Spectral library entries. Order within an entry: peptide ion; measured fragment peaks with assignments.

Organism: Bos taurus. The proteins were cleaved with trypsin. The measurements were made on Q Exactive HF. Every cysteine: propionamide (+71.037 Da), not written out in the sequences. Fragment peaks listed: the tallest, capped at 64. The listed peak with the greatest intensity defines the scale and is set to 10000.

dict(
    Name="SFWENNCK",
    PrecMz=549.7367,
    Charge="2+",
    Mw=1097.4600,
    mz=[80.84, 84.04, 84.08, 86.10, 87.06, 101.07, 102.06, 104.05, 110.07, 113.07, 120.08, 129.10, 130.07, 130.09, 132.08, 136.08, 147.06, 147.11, 159.09, 161.07, 162.09, 170.06, 173.13, 175.12, 187.09, 187.14, 189.07, 199.18, 201.12, 207.11, 212.96, 212.98, 235.11, 250.12, 288.13, 299.10, 303.57, 306.16, 316.13, 321.16, 334.15, 377.82, 415.17, 415.66, 421.18, 424.17, 430.17, 432.69, 435.20, 447.16, 517.27, 532.22, 562.18, 607.30, 631.34, 633.21, 649.34, 660.27, 661.26, 675.36, 678.29, 816.45, 847.34, 864.36],
    int=[182, 403, 806, 1633, 764, 337, 202, 190, 475, 640, 1821, 922, 214, 362, 324, 1378, 244, 738, 4561, 342, 395, 679, 1014, 454, 319, 284, 256, 241, 420, 10000, 340, 286, 1201, 227, 173, 409, 185, 263, 456, 807, 220, 191, 492, 216, 245, 2035, 203, 594, 669, 389, 349, 367, 264, 342, 223, 289, 231, 605, 245, 163, 2057, 191, 352, 2559],
    label=["", "immonium E-H2O", "immonium K-NH3", "", "immonium N", "", "immonium E", "", "", "", "immonium F", "y1-H2O", "", "y1-NH3", "", "", "", "y1", "immonium W", "", "", "", "", "", "", "", "", "", "", "a2", "", "", "b2", "", "WE-CO internal", "", "", "FW-CO internal", "WE internal", "y2", "FW internal", "", "", "", "b3", "y6-NH3²⁺", "WEN internal", "y6²⁺", "y3", "", "", "b4-H2O", "", "", "", "", "", "y5-H2O", "y5-NH3", "", "y5", "", "y6-NH3", "y6"]
)
Confidence: very high